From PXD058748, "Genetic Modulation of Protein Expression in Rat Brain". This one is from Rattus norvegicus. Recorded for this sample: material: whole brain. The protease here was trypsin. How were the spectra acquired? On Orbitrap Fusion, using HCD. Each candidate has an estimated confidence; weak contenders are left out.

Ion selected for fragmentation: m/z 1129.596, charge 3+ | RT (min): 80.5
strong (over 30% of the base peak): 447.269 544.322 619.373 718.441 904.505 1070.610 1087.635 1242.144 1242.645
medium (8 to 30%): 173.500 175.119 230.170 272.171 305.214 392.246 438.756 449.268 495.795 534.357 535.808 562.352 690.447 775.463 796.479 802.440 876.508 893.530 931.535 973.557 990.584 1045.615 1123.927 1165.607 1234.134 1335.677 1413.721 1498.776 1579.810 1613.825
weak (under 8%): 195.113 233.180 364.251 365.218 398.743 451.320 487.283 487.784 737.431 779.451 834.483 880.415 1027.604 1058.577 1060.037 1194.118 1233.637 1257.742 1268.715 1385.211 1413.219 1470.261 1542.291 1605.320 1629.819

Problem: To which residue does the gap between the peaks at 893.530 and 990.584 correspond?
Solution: Spacing 97.054 -> proline (P), residue mass 97.053.

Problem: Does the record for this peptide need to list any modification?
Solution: Yes, a TMTpro tag on the N-terminus.

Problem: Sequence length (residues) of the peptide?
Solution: Length: 33 residues.

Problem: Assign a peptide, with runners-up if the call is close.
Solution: [+304.2071]-SGLGVGEPGPLGGSGAGESQMGLPPPPASLRPR [99%]

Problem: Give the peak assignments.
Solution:
* 175.119 = y1+ +R
* 272.171 = y2+ +P
* 796.479 = y7+
* 398.743 = y7++
* 893.530 = y8+ +P
* 447.269 = y8++
* 990.584 = y9+ +P
* 495.795 = y9++
* 1087.635 = y10+ +P
* 544.322 = y10++
* 1257.742 = y12+ +GL
* 802.440 = y15++ +SQM
* 1060.037 = y22++
* 1242.144 = y26++
* 1413.219 = y30++
* 392.246 = b1+ +[+304.2071]-S
* 449.268 = b2+ +G
* 562.352 = b3+ +L
* 619.373 = b4+ +G
* 718.441 = b5+ +V
* 775.463 = b6+ +G
* 904.505 = b7+ +E
* 1058.577 = b9+ +PG
* 1268.715 = b11+ +PL
* 779.451 = y7-NH3+
* 876.508 = y8-NH3+
* 438.756 = y8-NH3++
* 973.557 = y9-NH3+
* 487.283 = y9-NH3++
* 1070.610 = y10-NH3+
* 535.808 = y10-NH3++
* 1233.637 = y26-NH3++
* 364.251 = a1+
* 534.357 = a3+
* 690.447 = a5+
* 1123.927 = precursor-NH3+++
* 195.113 = int(PP)
* 365.218 = int(PGPL)
* 305.214 = intact tag
* 487.784 = y9-NH3++ isotope
* 1234.134 = y26-NH3++ isotope
* 1242.645 = y26++ isotope
* 1413.721 = y30++ isotope

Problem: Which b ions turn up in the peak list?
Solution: b1, b2, b3, b4, b5, b6, b7, b9 and b11.

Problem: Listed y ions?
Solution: y1, y2, y7, y8, y9, y10, y12, y15, y22, y26 and y30.